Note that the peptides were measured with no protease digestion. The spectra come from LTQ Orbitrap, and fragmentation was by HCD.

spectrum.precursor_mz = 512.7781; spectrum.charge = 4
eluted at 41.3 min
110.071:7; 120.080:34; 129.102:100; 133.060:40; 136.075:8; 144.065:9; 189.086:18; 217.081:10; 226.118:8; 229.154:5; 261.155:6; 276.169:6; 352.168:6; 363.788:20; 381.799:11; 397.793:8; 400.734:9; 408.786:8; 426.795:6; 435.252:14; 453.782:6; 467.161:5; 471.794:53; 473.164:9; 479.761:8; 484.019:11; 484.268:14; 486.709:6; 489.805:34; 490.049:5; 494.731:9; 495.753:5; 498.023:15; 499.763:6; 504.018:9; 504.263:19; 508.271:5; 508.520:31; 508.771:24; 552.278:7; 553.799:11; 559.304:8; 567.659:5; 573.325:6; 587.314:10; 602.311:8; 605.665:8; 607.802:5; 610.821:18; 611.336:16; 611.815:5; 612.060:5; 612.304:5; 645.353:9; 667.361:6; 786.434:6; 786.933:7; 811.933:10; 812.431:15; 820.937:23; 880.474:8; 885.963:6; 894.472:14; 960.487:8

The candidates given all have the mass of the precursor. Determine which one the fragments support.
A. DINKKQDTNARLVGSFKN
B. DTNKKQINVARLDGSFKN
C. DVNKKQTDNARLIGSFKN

B, that is, DTNKKQINVARLDGSFKN.

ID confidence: 99%
Ions assigned:
| m/z | ion |
|---|---|
| 120.080 | immonium F |
| 133.060 | y1 |
| 189.086 | a2 |
| 217.081 | b2 |
| 261.155 | y2 |
| 484.019 | y17^4 |
| 484.268 | y17^4 iso1 |
| 495.753 | y9-17^2 |
| 504.263 | y9^2 |
| 508.271 | precursor-18^4 |
| 508.520 | precursor-17^4 |
| 508.771 | precursor-17^4 iso1 |
| 552.278 | y5 |
| 553.799 | y10^2 |
| 573.325 | y15^3 |
| 587.314 | b5 |
| 602.311 | y11-17^2 |
| 610.821 | y11^2 |
| 611.336 | y16^3 |
| 667.361 | y12^2 |
| 786.434 | y14-18^2 |
| 786.933 | y14-17^2 |
| 811.933 | b15-18^2 |
| 812.431 | b15-17^2 |
| 820.937 | b15^2 |
| 885.963 | b16-17^2 |
| 894.472 | b16^2 |